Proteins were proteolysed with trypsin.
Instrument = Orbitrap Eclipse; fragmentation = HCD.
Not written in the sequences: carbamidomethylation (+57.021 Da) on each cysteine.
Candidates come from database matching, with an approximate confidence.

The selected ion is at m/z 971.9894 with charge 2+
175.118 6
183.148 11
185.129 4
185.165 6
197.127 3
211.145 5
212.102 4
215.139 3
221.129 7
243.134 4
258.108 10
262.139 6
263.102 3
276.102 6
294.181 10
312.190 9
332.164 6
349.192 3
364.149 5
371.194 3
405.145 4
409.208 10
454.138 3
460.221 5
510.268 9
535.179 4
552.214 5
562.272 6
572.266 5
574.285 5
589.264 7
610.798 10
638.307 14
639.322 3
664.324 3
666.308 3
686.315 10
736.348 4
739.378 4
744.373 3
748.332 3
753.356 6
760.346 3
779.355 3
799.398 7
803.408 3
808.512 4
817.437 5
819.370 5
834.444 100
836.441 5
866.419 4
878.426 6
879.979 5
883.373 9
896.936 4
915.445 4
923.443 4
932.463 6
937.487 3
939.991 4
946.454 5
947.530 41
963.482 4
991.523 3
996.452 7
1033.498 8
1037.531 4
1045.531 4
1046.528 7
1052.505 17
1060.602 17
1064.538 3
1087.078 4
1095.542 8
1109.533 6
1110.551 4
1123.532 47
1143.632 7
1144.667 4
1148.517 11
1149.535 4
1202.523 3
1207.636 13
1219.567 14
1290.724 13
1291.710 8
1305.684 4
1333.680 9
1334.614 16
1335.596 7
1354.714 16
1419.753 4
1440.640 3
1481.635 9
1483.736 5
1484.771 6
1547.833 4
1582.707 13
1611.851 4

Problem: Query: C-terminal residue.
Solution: Arginine, R.

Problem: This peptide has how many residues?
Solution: Length: 17 residues.

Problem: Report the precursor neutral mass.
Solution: In daltons, 1941.964, from (m/z − 1.00728) × 2.

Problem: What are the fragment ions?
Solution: y1+ (175.118); b2+ (185.129); b3+ (332.164); internal M[Oxidation]QE (405.145); y8-NH3++ (409.208); b4+ (460.221); y4+ (510.268); internal M[Oxidation]QEF (552.214); b5+ (589.264); b7-CH4SO+ (819.370); y8+ (834.444); b7+ (883.373); y16++ (915.445); prec-CH4SO++ (939.991); y9+ (947.530); prec-NH3++ (963.482); b8+ (996.452); b9-CH4SO+ (1045.531); y10+ (1060.602); b9+ (1109.533); y11+ (1207.636); y12-CH4SO+ (1290.724); y12+ (1354.714); y13-CH4SO+ (1419.753); y13+ (1483.736)

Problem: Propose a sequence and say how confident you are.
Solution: LAM[Oxidation]QEFM[Oxidation]ILPVGASTFR
Match confidence: 99%
Likely interfering peptide: GAELPRDPSEAPITFDADSFLNYFDK [z=3] - b3+ (258.108); y2+ (262.139); b4+ (371.194); y4+ (572.266); y5+ (686.315); y6+ (799.398); y8+ (1033.498); b10+ (1052.505); b11+ (1123.532); y9+ (1148.517); y10+ (1219.567); b13+ (1333.680); y13+ (1582.707)